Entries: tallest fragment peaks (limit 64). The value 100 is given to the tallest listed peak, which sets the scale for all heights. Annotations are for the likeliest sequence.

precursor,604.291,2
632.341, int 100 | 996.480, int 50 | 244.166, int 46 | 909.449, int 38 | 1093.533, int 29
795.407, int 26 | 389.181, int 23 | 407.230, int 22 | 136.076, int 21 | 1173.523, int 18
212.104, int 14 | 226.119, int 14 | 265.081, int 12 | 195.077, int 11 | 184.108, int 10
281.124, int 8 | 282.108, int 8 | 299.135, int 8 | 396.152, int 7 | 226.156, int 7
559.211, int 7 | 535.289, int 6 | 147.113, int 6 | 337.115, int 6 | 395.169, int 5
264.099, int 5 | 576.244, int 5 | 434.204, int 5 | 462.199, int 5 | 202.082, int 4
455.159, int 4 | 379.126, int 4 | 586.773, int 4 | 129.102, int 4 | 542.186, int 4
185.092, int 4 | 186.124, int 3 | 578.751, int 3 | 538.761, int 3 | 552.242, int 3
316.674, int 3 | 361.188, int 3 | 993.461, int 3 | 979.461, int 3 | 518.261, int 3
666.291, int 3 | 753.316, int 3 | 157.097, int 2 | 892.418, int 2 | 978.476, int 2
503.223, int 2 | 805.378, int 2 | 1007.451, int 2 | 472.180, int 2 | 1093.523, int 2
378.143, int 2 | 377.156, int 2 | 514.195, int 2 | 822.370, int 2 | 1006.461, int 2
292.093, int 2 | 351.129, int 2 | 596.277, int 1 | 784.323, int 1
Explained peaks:
* 129.102 = y1-H2O
* 136.076 = immonium Y
* 147.113 = y1
* 157.097 = PS-CO internal
* 184.108 = a2
* 185.092 = PS internal
* 195.077 = b2-NH3
* 202.082 = SN internal
* 212.104 = b2
* 226.119 = PQ internal
* 226.156 = y2-H2O
* 244.166 = y2
* 281.124 = b3-H2O
* 282.108 = b3-NH3
* 299.135 = b3
* 316.674 = y5++
* 389.181 = YPQ internal
* 395.169 = b4-H2O
* 396.152 = b4-NH3
* 407.230 = y3
* 462.199 = PSNY internal
* 503.223 = NYPQ internal
* 518.261 = y4-NH3
* 535.289 = y4
* 538.761 = y9-NH3++
* 552.242 = YPQY internal
* 559.211 = b5-NH3
* 576.244 = b5
* 632.341 = y5
* 784.323 = b7-NH3
* 795.407 = y6
* 892.418 = y7-NH3
* 909.449 = y7
* 978.476 = y8-H2O
* 979.461 = y8-NH3
* 996.480 = y8
* 1093.533 = y9
Sequence: NPSNYPQYPK (99%)
Modified residues: none
Calculated monoisotopic mass: 1206.5669 Da
Share of listed intensity explained: 84%
Backbone bonds with an ion: 9 of 9
Order taken from the database: none

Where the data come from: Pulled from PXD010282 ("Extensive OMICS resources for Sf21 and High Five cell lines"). The study's record names Spodoptera frugiperda and Trichoplusia ni. Conditions of this sample: strain: High Five; material: cells; extract: tryptic peptides, high pH reversed-phase prefractionated; method: MaxQuant Andromeda peak list, HCD FTMS. Peptides were generated by digestion with trypsin. The software merged each recognised isotope cluster into one peak at charge 1.